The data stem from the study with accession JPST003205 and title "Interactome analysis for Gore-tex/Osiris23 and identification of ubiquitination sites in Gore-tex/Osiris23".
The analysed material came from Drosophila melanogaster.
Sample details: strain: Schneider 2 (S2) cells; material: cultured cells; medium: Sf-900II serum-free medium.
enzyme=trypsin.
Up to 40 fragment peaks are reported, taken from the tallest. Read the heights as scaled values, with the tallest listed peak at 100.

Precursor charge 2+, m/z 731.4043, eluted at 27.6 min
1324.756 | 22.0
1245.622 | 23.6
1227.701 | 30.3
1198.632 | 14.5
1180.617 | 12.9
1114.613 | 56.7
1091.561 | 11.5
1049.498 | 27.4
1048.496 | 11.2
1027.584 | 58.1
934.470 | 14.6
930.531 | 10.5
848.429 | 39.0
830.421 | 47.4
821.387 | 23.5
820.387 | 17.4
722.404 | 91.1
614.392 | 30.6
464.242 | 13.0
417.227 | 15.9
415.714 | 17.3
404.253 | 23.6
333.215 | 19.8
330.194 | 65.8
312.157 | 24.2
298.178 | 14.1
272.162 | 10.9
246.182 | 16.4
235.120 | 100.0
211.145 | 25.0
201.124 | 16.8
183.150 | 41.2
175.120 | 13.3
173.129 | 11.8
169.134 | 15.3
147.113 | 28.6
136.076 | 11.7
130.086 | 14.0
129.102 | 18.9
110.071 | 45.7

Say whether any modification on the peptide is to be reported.
No modifications to list.

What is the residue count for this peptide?
Residue count: 14.

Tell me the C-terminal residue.
K, that is, lysine.

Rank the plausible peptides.
HPLSPTTNPIASVK
Reliability: 0.99
Not ruled out: none

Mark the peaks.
{"imm. H": 110.071, "y1-H2O": 129.102, "y1-NH3": 130.086, "y1": 147.113, "internal LS-CO": 173.129, "internal PL-CO": 183.150, "internal LS": 201.124, "internal PL": 211.145, "b2": 235.120, "y2": 246.182, "internal IAS": 272.162, "internal PLS": 298.178, "b3-H2O": 330.194, "y3": 333.215, "y4": 404.253, "b8-H2O++": 415.714, "b4-H2O": 417.227, "b9-H2O++": 464.242, "y6": 614.392, "precursor-H2O++": 722.404, "b8-H2O": 830.421, "b8": 848.429, "y9": 930.531, "y10": 1027.584, "y11": 1114.613, "b12-H2O": 1198.632, "y12": 1227.701, "y13": 1324.756}

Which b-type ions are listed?
b2 and b8.

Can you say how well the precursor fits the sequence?
The computed m/z is 731.4066; the error is therefore -3.2 ppm.

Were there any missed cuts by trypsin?
Missed sites: 0.

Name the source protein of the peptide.
GH17801p (Dmel\CG17660, Q9VQ34), residues 147 to 160.